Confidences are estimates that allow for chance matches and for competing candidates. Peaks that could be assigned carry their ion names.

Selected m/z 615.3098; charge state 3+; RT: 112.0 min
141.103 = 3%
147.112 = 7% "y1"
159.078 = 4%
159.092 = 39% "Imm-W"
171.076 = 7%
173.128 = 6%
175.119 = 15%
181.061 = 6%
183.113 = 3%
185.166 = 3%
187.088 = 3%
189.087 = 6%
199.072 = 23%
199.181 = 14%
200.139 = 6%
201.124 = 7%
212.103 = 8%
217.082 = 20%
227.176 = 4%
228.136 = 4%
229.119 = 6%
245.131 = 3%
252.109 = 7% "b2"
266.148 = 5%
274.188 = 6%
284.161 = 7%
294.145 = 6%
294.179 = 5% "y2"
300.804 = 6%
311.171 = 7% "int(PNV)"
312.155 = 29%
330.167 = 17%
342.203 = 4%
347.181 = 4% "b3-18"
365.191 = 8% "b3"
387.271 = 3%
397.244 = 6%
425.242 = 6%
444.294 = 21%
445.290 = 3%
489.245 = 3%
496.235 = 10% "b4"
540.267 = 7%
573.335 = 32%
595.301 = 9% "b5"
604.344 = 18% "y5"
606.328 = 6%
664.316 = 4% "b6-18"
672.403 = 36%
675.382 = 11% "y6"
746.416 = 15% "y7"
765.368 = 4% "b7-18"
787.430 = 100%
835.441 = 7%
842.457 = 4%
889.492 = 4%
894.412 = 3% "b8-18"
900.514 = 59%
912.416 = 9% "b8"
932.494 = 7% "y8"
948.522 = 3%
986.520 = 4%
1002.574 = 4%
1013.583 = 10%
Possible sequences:
  HNIMVSTEWAAPNVFK	99%
Calculated monoisotopic mass: 1842.9087 Da
Cleavages seen: 10 of 15
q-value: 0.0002
Protein: Methanethiol oxidase (Selenbp1, Q8VIF7)
Neutral mass: 1842.908 Da
Order not fixed by the main ion series: H1-N2, S6-E8, P12-V14

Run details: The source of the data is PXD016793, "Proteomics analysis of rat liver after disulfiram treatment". Species sampled: Rattus norvegicus. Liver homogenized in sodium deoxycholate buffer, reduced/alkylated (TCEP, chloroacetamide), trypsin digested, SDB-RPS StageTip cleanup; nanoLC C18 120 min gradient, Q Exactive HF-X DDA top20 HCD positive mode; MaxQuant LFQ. Sample details: strain: Sprague-Dawley; material: liver; treatment: none (standard diet alone); dose: 0 mg/kg body weight; medium: standard diet; time: 12 weeks. Proteolysis: trypsin. Precursor fragmentation: HCD.